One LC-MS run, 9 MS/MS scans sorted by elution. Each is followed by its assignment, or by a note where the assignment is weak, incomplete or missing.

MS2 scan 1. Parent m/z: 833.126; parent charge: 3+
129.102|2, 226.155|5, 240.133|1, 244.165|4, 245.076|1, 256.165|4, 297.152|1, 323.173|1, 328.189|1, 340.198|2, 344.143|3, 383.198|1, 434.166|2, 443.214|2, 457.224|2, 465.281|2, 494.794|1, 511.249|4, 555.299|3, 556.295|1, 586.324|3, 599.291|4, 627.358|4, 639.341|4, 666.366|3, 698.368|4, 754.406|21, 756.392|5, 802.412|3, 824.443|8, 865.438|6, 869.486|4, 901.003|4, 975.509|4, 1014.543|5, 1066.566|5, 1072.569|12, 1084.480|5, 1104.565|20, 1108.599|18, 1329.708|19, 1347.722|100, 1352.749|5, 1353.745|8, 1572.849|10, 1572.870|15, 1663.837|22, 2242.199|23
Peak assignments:
* 1347.722 = y(14)
* 2242.199 = y(22)
* 754.406 = y(8)
* 1329.708 = y(14)-H2O
* 1108.599 = y(11)
* 1572.870 = y(16)
* 226.155 = y(2)-H2O
* 698.368 = b(7)
* 256.165 = b(3)
* 244.165 = y(2)
* 511.249 = internal-PAAAAE
* 639.341 = y(7)-H2O
* 344.143 = internal-VDE
* 465.281 = internal-PKPAA
* 457.224 = internal-IVDE
* 129.102 = y(1)-H2O
* 443.214 = internal-VDEV
* 340.198 = internal-NPK
* 240.133 = internal-PAA
* 245.076 = internal-DE
Candidate: AAIVDEVLNPKPAAPEKPAAAAEPK (0.90)
Bond coverage: 7 of 24

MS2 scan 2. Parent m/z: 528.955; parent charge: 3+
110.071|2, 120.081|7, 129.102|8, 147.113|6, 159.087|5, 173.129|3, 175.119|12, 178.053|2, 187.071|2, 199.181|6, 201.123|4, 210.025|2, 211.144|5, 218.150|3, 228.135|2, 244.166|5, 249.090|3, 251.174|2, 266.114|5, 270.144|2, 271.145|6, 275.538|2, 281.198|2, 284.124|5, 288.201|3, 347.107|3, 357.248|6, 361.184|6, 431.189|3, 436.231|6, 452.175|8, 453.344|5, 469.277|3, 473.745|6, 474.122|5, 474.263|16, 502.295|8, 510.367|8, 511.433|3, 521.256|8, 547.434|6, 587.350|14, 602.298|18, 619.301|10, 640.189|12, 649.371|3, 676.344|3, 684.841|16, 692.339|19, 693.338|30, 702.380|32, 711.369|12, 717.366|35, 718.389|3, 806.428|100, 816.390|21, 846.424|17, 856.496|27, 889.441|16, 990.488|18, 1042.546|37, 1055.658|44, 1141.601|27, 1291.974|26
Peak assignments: no ion series assigned
Candidate: unidentified

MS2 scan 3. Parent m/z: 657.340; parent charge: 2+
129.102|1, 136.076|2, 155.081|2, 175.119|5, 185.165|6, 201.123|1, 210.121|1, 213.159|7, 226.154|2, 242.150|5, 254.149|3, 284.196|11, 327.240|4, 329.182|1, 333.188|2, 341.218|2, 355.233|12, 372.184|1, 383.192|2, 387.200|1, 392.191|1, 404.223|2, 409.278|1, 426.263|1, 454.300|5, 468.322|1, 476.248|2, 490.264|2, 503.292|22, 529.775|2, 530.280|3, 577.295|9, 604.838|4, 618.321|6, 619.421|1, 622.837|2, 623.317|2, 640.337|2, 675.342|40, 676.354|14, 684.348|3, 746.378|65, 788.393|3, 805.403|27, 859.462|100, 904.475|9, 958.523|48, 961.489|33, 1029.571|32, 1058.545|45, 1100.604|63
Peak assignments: no ion series assigned
Candidate: no peptide assigned
A peptide near this m/z would explain some peaks: LVAAVLAGDVAGTR/2 at m/z 656.88, with y(1) 175.119, b(2) 213.159, b(3) 284.196, y(3) 333.188, b(4) 355.233, y(4) 404.223, b(5) 454.300, y(5) 503.292, y(6) 618.321, y(7) 675.342, y(8) 746.378, y(9) 859.462, y(11) 1029.571, y(12) 1100.604

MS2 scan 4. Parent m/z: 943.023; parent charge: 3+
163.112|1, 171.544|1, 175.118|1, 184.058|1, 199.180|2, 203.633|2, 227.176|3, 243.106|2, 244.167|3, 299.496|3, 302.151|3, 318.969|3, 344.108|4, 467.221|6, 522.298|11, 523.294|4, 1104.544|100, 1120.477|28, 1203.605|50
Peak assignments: no ion series assigned
Candidate: no peptide assigned

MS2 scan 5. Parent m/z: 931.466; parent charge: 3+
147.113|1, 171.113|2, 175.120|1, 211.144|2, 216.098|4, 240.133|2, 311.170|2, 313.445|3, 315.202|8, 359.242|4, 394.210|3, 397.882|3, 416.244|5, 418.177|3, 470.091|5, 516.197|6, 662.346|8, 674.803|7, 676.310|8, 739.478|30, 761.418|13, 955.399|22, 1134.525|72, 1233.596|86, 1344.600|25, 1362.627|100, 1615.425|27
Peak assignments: no ion series assigned
Candidate: not identified

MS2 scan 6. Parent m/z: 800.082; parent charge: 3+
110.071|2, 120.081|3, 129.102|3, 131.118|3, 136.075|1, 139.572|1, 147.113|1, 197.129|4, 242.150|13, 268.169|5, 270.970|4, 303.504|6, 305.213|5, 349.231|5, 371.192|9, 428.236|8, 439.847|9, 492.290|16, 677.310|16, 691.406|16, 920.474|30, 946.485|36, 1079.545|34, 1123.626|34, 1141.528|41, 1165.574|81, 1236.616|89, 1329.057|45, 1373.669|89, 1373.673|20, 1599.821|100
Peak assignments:
* 1236.616 = y(12)
* 1165.574 = y(11)
* 1373.673 = y(13)
* 492.290 = y(4)
* 242.150 = b(2)
* 371.192 = b(3)
* 120.081 = F immonium
* 110.071 = H immonium
Candidate: LQELNTGVAVHAASGELTDAFVR (0.90)
Bond coverage: 6 of 22

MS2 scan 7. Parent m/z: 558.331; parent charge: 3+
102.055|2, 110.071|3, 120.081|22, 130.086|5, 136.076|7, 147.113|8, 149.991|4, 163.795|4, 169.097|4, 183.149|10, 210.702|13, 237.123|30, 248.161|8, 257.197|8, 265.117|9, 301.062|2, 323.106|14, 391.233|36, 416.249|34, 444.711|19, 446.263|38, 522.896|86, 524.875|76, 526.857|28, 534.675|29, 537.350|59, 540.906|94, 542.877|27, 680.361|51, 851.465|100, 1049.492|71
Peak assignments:
* 537.350 = b(5)
* 416.249 = y(4)
* 120.081 = F immonium
* 248.161 = y(2)
* 147.113 = y(1)
* 136.076 = Y immonium
* 130.086 = y(1)-NH3
Candidate: RLLPGPYTFVLPATK (0.70); alternatively something unlisted (0.30)

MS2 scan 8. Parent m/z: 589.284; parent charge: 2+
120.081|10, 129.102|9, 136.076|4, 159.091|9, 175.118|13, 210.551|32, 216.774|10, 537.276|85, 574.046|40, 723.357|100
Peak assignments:
* 723.357 = y(5)
* 537.276 = y(4)
* 175.118 = y(1)
* 120.081 = F immonium
* 159.091 = W immonium
Candidate: (pyro)-QLTEWFQSR (0.70); alternatively something unlisted (0.30)

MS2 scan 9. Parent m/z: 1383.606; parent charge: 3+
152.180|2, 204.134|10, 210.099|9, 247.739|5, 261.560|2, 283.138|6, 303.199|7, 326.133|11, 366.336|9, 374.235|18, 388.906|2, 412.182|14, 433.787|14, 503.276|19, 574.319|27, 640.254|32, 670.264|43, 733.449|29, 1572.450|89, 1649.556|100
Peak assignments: no ion series assigned
Candidate: no confident match

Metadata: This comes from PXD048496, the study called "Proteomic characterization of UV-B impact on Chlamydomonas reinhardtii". Sample source (organism): Chlamydomonas reinhardtii. Conditions of this sample: material: cells, membrane-enriched pellet; treatment: UV-B; time: 16 h; medium: High Salt Medium. Proteins were proteolysed with trypsin. Acquisition instrument: Q Exactive HF.